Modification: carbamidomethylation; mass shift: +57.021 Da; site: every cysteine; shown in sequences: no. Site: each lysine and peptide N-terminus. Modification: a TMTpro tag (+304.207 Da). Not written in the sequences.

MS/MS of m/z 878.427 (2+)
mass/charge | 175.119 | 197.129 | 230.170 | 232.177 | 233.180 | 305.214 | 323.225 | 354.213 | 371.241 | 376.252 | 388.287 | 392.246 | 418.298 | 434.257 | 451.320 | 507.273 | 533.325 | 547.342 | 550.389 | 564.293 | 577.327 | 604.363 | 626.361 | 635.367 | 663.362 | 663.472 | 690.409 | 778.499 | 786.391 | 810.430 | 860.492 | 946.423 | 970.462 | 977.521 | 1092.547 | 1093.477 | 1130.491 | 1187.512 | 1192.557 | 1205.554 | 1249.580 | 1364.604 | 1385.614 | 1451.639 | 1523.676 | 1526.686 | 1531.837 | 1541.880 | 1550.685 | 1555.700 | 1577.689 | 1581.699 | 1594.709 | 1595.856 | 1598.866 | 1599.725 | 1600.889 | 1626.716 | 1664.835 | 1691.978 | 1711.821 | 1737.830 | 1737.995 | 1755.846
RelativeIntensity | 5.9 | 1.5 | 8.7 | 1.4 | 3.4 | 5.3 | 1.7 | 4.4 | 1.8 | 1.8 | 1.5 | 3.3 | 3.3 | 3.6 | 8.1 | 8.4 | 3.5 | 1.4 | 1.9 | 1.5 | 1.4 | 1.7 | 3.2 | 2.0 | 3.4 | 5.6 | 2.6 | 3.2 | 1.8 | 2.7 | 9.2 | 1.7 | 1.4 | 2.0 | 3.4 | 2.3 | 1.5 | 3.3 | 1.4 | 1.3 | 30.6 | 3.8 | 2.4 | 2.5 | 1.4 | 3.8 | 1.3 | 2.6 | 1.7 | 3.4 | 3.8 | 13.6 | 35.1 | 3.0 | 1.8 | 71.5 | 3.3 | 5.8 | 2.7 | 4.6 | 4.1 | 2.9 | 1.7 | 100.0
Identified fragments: y1 +R at 175.119, y3 +PV at 371.241, y6 +GPT at 626.361, y7 +C at 786.391, y8 +C at 946.423, y10 +VF at 1192.557, y11 +G at 1249.580, y12 +D at 1364.604, b1 +S at 392.246, b2 +D at 507.273, b3 +G at 564.293, b4 +V at 663.362, b5 +F at 810.430, b6 +C at 970.462, b7 +C at 1130.491, b8 +G at 1187.512, b10 +PT at 1385.614, y3-NH3 at 354.213, a4 at 635.367, parent at 1755.846, cleaved tag at 305.214
Proposed sequence: SDGVFCCGPTPVR (confidence 0.99)
Molecular formula: C68[13C]7H119N19[15N]2O23S2
Explained intensity: 44%
Backbone bonds with an ion: 10 of 12
Protein's organism: Python bivittatus
Neutral mass: 1754.839 Da

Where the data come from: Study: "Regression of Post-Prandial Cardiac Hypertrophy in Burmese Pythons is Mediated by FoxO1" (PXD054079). The origin of the sample is Python bivittatus. Experimental condition: material: heart ventricle tissue; mixed: pooled feeding timepoints (TMT multiplex). Digest: trypsin. Acquisition was done on Q Exactive HF-X. Note that fragments of known charge are reported as if singly charged.